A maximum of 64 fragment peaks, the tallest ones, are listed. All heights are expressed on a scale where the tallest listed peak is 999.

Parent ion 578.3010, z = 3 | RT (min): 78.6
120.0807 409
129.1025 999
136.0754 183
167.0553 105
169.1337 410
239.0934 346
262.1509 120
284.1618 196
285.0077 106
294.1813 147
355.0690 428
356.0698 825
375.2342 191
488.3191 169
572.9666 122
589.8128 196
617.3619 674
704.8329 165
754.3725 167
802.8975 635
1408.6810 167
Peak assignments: 120.0807 [immonium F], 262.1509 [y2], 375.2342 [y3], 488.3191 [y4], 589.8128 [y10++], 617.3619 [y5], 704.8329 [y12++], 754.3725 [y13++], 802.8975 [y14++], 1408.6810 [y12]
Proposed peptide: KPVDDGNFDKEIISR
Match confidence: 99%
Chemical formula: C75H121N21O26
Explained intensity: 43%
Bonds covered: 8 of 14
From protein: 26S proteasome non-ATPase regulatory subunit 6 (rpn-7, Q20585)
Location: 11-25

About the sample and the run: Taxonomy: Caenorhabditis elegans. The study asks how C. elegans encodes a learned salt concentration, and seeks neuronal targets of the kinase PKC-1. Neuron-specific proteins were biotinylated by pan-neuronal TurboID and enriched with streptavidin. Total and phosphopeptide profiles were then compared between pkc-1 loss-of-function mutants and worms expressing gain-of-function pkc-1 pan-neuronally, in triplicate. Sample details: material: whole animals, neuronal proteins labelled by TurboID; genotype: pkc-1(nj3) loss of function; pan-neuronal TurboID; time: young adult; extract: streptavidin-enriched proteins, total peptides. The protease used was trypsin. The fragmentation method was HCD, and the measurements were made on Q Exactive HF.